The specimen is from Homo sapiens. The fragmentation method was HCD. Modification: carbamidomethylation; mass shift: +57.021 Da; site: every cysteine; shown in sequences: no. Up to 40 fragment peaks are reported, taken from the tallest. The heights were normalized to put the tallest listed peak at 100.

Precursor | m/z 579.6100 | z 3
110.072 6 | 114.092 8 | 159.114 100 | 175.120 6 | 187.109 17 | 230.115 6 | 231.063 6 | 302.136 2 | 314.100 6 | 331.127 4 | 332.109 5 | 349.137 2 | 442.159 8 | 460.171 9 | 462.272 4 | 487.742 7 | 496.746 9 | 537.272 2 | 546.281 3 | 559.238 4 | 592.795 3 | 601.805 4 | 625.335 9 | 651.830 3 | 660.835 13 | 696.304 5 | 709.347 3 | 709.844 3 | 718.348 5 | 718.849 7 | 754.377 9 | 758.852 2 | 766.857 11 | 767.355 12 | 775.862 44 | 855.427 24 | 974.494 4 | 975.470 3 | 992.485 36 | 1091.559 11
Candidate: SVDDTQVHTEYSSLR (99%)
Chemical formula: C72H113N21O29 | Share of listed intensity explained: 89% | Backbone bonds with an ion: 10 of 14 | Protein match: 4-hydroxyphenylpyruvate dioxygenase (HPD, P32754) | Species: Homo sapiens | Order not fixed by the main ion series: S1-V2, T5-Q6, S12-L14
Ion assignments:
110.072 6 = imm(H) | 114.092 8 = n/a | 159.114 100 = a2 | 175.120 6 = y1 | 187.109 17 = b2 | 230.115 6 = int. TQ | 231.063 6 = int. DD | 302.136 2 = b3 | 314.100 6 = int. DDT-H2O | 331.127 4 = n/a | 332.109 5 = int. DDT | 349.137 2 = n/a | 442.159 8 = n/a | 460.171 9 = int. DDTQ | 462.272 4 = y4 | 487.742 7 = y8-H2O++ | 496.746 9 = y8++ | 537.272 2 = y9-H2O++ | 546.281 3 = y9++ | 559.238 4 = n/a | 592.795 3 = n/a | 601.805 4 = n/a | 625.335 9 = y5 | 651.830 3 = y11-H2O++ | 660.835 13 = y11++ | 696.304 5 = n/a | 709.347 3 = y12-H2O++ | 709.844 3 = y12-H2O++ M+1 | 718.348 5 = y12++ | 718.849 7 = y12++ M+1 | 754.377 9 = y6 | 758.852 2 = n/a | 766.857 11 = y13-H2O++ | 767.355 12 = y13-NH3++ | 775.862 44 = y13++ | 855.427 24 = y7 | 974.494 4 = n/a | 975.470 3 = n/a | 992.485 36 = y8 | 1091.559 11 = y9